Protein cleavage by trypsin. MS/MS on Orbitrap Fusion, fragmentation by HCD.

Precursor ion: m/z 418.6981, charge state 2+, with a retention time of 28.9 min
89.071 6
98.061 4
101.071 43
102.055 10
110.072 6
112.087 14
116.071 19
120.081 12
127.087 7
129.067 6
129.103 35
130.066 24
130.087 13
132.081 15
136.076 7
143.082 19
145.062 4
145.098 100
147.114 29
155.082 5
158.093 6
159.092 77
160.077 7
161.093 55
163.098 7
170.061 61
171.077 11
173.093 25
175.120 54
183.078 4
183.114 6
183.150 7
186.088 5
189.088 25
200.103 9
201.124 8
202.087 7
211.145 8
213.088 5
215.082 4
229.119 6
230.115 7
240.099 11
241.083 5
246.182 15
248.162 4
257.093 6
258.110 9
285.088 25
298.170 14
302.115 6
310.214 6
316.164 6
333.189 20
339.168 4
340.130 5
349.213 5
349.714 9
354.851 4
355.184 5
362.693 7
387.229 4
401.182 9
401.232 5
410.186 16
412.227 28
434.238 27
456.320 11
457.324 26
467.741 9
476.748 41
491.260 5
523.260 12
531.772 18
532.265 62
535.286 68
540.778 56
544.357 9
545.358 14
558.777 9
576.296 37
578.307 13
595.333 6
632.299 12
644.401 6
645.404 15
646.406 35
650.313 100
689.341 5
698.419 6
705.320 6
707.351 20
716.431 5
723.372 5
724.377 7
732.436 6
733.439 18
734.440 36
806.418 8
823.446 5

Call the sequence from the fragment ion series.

The precursor, m/z 418.6981 with charge state 2+, has neutral mass 835.382 Da.

For the y series, read from the C-terminus and start from water plus a proton (19.018):
y1 175.120: +156.102 = R
y3 333.189: +158.069 = a gap that may be A + S, or G + T (this step gives no order)
y4 434.238: +101.049 = T
y5 535.286: +101.048 = T
y6 650.313: +115.027 = D
MH+ minus the last y ion: 186.08 = W

These steps get as far as WDTT[gap 158.069]R, leaving the gaps open.

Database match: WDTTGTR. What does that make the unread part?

158.069 = GT (calculated 158.069)
Whole peptide: calculated 835.382 Da, measured 835.382.

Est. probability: 99%
Ions assigned:
650.313  y6
159.092  immonium W
535.286  y5
175.120  y1
434.238  y4
333.189  y3
410.186  precursor-NH3 2+
112.087  immonium R-NH3
632.299  y6-H2O
316.164  y3-NH3
158.093  y1-NH3
302.115  b2